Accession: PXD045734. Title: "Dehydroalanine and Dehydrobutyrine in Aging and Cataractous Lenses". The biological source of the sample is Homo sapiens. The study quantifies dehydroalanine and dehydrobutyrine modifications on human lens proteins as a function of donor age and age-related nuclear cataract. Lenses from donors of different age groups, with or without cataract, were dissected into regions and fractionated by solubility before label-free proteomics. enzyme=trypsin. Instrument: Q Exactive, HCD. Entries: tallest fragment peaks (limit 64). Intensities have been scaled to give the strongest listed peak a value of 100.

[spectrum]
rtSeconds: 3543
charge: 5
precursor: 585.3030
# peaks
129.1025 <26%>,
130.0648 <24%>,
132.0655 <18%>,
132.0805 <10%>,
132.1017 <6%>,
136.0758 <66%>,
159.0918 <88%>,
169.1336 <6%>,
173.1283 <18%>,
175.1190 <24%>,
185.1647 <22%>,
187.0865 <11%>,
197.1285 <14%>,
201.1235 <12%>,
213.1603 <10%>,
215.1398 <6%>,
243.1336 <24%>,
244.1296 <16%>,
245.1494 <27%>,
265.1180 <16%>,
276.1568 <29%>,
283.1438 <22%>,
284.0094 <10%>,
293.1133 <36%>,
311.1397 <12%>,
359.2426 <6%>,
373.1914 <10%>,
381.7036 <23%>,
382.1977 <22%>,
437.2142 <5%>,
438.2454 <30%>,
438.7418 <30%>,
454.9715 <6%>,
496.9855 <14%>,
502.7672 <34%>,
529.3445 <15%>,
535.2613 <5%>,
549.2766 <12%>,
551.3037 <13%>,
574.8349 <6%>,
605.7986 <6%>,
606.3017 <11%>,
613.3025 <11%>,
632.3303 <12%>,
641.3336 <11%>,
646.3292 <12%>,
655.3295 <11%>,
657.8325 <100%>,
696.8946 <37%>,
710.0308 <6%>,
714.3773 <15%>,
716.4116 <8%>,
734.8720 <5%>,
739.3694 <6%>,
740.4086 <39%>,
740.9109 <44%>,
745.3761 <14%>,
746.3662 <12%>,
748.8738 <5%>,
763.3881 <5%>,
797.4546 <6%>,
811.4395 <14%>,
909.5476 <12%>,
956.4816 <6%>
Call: EIH(cam)SC(cam)KVLEGVWIFYELPNYRGR
Probability: 45%
Also possible: (cam)-EIHSC(cam)KVLEGVWIFYELPNYRGR (20%); EIHSC(cam)K(cam)VLEGVWIFYELPNYRGR (5%)
Observed mass: 2921.479 Da
Fragment assignments for the leading candidate: {"136.0758": "imm Y", "159.0918": "imm W", "175.1190": "y1", "185.1647": "internal-VL-CO", "213.1603": "internal-VL", "215.1398": "a2", "243.1336": "b2", "265.1180": "internal-YE-CO", "276.1568": "y4^2+", "283.1438": "internal-FY-CO", "293.1133": "internal-YE", "311.1397": "internal-FY", "373.1914": "y6-NH3^2+", "381.7036": "y6^2+", "437.2142": "b3", "438.2454": "y7^2+", "502.7672": "y8^2+", "551.3037": "y4", "605.7986": "b10^2+", "646.3292": "b11-H2O^2+", "655.3295": "b11^2+", "657.8325": "y10^2+", "714.3773": "y11^2+", "739.3694": "b12-H2O^2+", "745.3761": "y6-NH3"}